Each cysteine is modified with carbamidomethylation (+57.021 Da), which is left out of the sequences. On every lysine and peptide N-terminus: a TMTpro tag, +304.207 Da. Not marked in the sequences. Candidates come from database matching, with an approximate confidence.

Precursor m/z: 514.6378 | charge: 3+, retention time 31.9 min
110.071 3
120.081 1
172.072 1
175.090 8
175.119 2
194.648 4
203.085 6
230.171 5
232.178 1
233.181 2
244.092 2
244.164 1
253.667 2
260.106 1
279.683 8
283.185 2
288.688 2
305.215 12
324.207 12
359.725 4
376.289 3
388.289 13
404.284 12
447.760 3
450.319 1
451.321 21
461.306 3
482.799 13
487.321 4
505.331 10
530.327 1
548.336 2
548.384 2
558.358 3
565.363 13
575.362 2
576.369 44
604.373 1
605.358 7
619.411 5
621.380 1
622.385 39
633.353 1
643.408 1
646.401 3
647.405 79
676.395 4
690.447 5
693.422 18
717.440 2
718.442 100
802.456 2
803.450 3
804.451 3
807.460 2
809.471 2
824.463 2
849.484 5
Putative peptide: VTAAAMAGNK
Match probability: 0.99
Elemental formula: C54[13C]14H118N14[15N]4O19S
Calculated mass: 1540.8892 Da
Explained intensity: 79%
Protein's organism: Homo sapiens
Neutral mass: 1540.892 Da
Peak identities: y1 451.321, y2 565.363, y2 2+ 283.185, y3 622.385, y4 693.422, y5 824.463, b1 404.284, b2 505.331, b3 576.369, b4 647.405, b5 718.442, b6 849.484, y2-NH3 548.336, y3-H2O 604.373, y3-NH3 605.358, y4-NH3 676.395, b2-H2O 487.321, b3-H2O 558.358, a1 376.289, a4 619.411, a5 690.447, int GN 172.072, int AM-CO 175.090, int AM 203.085, int MAG 260.106, tag ion 305.215

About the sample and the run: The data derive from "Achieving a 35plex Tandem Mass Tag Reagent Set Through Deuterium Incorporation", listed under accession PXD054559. Organism(s): Homo sapiens. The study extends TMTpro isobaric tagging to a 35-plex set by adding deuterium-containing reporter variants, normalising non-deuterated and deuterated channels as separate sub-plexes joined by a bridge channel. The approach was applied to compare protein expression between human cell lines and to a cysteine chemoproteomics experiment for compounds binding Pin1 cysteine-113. Sample details: material: cells. Digestion of the proteins employed trypsin. Precursors were fragmented using HCD.